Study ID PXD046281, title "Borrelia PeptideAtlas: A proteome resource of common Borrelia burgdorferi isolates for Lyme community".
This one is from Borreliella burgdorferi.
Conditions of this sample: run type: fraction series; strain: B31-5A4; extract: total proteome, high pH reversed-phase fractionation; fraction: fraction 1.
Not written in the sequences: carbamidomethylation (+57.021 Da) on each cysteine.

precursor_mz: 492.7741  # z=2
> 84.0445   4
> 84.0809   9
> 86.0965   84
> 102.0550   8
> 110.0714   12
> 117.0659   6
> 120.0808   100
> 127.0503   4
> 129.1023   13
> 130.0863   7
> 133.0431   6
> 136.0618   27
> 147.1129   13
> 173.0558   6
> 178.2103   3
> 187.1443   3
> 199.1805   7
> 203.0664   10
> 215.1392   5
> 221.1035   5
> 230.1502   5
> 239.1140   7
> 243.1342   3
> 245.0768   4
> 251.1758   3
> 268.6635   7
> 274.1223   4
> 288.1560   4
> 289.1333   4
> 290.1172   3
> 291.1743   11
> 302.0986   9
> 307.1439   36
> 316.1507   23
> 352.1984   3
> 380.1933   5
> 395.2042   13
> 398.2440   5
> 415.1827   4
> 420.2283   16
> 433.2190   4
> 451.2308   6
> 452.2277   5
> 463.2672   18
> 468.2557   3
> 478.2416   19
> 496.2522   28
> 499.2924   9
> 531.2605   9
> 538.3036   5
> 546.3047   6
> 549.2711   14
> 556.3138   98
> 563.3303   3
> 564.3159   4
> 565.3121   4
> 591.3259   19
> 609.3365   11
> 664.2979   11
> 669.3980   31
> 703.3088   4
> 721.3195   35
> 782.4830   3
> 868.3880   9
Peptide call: no reliable match
Neutral mass: 983.534 Da